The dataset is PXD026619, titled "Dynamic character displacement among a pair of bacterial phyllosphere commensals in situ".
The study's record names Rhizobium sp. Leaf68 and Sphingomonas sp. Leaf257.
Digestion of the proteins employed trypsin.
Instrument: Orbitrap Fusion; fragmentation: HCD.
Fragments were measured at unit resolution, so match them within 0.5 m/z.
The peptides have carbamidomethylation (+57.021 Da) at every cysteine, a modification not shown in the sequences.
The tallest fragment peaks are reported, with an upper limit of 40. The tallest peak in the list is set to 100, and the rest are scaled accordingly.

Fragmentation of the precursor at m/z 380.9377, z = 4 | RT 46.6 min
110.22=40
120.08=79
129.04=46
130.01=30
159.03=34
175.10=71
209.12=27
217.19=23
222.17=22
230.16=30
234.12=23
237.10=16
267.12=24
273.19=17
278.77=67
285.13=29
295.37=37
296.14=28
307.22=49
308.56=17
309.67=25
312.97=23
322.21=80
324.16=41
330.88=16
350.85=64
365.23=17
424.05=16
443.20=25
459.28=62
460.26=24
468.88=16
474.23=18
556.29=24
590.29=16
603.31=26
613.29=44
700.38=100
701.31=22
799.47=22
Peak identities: 110.22 is H immonium, 120.08 is F immonium, 159.03 is W immonium, 175.10 is y1+, 230.16 is y3++, 234.12 is a2+, 278.77 is y4++, 312.97 is y8+++, 322.21 is y2+, 350.85 is y6++, 459.28 is y3+, 460.26 is y3+ iso1, 468.88 is y8++, 474.23 is b8-H2O++, 556.29 is y4+, 613.29 is y5+, 700.38 is y6+, 701.31 is y6+ iso1, 799.47 is y7+
Likeliest peptide: NFHWHVSGPHFR
Assignment confidence: very high
Precursor mass error: -0.3 ppm
Neutral mass: 1519.722 Da
Order not shown by the fragments: N1-W4